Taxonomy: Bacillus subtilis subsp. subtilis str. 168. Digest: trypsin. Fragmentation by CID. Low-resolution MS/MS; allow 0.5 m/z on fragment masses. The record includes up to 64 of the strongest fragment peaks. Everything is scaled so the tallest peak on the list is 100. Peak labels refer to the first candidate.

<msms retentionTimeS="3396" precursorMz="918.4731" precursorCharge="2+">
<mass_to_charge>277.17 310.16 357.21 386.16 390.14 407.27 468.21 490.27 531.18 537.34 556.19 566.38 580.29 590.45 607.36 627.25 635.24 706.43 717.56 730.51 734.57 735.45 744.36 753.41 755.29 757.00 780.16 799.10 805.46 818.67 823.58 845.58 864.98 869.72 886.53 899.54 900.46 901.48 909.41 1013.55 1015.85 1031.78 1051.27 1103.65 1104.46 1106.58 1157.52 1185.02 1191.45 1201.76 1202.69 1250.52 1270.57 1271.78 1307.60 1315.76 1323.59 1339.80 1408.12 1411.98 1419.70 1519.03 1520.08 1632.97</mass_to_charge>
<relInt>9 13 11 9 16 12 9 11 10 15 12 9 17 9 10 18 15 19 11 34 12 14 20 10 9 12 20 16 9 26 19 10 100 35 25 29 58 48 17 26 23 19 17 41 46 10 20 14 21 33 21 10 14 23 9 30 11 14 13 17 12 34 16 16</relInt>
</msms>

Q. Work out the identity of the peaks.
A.
- 730.51: y7
- 1031.78: y10
- 1201.76: y12
- 407.27: b3
- 635.24: b5
- 734.57: b6
- 805.46: b7
- 1106.58: b10
- 1419.70: b13
- 1519.03: b14
- 1632.97: b15
- 1411.98: y14-H2O
- 390.14: b3-NH3
- 717.56: b6-NH3
- 607.36: a5
- 845.58: y8 or b8-NH3
- 1202.69: y12+i
- 1520.08: b14+i

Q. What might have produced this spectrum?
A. YDKEVVAGEDSLIVNGK - very strong

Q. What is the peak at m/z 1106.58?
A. m/z: 1106.58 | Ion: b10 | Description: the first 10 residues (YDKEVVAGED), charge 1+

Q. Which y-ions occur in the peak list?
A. y7, y10 and y12.

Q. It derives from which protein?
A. Glyceraldehyde-3-phosphate dehydrogenase 2 (gapB, O34425), residues 54 to 70.